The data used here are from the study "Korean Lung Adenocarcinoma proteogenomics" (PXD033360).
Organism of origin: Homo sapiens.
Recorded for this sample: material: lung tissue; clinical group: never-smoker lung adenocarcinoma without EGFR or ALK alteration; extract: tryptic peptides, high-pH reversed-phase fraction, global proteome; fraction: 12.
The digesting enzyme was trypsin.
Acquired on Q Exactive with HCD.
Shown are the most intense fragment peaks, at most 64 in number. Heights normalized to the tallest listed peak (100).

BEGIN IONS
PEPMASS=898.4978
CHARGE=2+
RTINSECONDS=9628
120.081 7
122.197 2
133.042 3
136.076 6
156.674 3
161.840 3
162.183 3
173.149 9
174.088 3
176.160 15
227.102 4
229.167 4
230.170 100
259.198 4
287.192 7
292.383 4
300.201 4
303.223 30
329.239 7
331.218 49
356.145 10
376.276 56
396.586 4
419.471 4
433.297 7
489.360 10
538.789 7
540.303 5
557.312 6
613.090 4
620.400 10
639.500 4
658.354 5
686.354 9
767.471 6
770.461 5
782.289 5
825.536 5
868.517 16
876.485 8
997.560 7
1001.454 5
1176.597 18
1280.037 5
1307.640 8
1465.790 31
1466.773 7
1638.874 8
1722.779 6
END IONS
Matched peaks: 376.276 -> y1 +K(+229.16), 489.360 -> y2 +L, 620.400 -> y3 +M, 767.471 -> y4 +F, 868.517 -> y5 +T, 997.560 -> y6 +E, 1465.790 -> y10, 331.218 -> b1 +(+229.16)-T, 557.312 -> b3 +PE, 686.354 -> b4 +E, 1176.597 -> b8, 1307.640 -> b9 +M, 303.223 -> a1, 227.102 -> internal PE, 356.145 -> internal PEE, 120.081 -> F immonium, 230.170 -> tag ion
Shortlist: {"(+229.16)-TPEELETFMLK(+229.16)": "secure, 99%"}
Elemental formula: C76[13C]8H136N14[15N]2O24S | Theoretical neutral mass: 1794.9843 Da | Matched intensity: 69% | Taxon: Homo sapiens | Residues whose order the peaks leave open: P2-E3